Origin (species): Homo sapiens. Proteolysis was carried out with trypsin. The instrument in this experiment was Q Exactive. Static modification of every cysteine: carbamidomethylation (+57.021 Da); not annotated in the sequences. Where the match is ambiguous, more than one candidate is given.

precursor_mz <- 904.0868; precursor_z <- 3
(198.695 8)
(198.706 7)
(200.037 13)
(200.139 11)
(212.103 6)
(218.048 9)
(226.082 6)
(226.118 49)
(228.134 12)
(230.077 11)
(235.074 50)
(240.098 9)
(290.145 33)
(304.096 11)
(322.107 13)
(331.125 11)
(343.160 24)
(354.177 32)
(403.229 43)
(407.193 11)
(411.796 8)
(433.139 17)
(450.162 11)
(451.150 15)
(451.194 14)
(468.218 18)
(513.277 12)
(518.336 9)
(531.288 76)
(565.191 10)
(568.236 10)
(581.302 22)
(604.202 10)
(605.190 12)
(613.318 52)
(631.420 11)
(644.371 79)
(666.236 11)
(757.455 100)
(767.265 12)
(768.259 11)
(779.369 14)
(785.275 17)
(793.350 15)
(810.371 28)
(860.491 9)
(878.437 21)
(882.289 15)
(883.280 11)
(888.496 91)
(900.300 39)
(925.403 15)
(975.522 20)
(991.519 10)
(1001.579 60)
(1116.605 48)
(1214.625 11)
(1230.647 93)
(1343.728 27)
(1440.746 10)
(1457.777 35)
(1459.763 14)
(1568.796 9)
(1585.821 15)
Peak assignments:
| m/z | ion |
|---|---|
| 200.14 | internal-NL-CO |
| 226.12 | internal-PQ |
| 228.13 | internal-NL |
| 230.08 | internal-ND |
| 235.07 | b2+ |
| 290.15 | y2+ |
| 304.10 | b3-H2O+ |
| 322.11 | b3+ |
| 331.13 | internal-SEN |
| 343.16 | internal-LND |
| 354.18 | internal-PQQ |
| 403.23 | y3+ |
| 433.14 | b4-H2O+ |
| 450.16 | internal-NGYD |
| 451.15 | b4+ |
| 468.22 | internal-PQQN |
| 513.28 | y4-H2O+ |
| 531.29 | y4+ |
| 565.19 | b5+ |
| 581.30 | internal-PQQNL |
| 604.20 | b6-H2O+ |
| 605.19 | b6-NH3+ |
| 644.37 | y5+ |
| 757.46 | y6+ |
| 767.27 | b7-H2O+ |
| 785.28 | b7+ |
| 882.29 | b8-H2O+ |
| 883.28 | b8-NH3+ |
| 888.50 | y7+ |
| 900.30 | b8+ |
| 1001.58 | y8+ |
| 1116.61 | y9+ |
| 1230.65 | y10+ |
| 1343.73 | y11+ |
| 1440.75 | y12-NH3+ |
| 1457.78 | y12+ |
| 1568.80 | y13-NH3+ |
| 1585.82 | y13+ |
Putative peptide: SM[+15.9949]SENGYDPQQNLNDLMLLQLDR (99%)
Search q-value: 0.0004
Source protein: Azurocidin (AZU1, P20160)
Residues: 101-123
Protein's organism: Homo sapiens
Measured neutral mass: 2709.239 Da
Cleavage: one end was not made by the enzyme
Order not fixed by the main ion series: S1-M2, G6-Y7, P9-Q10, D22-R23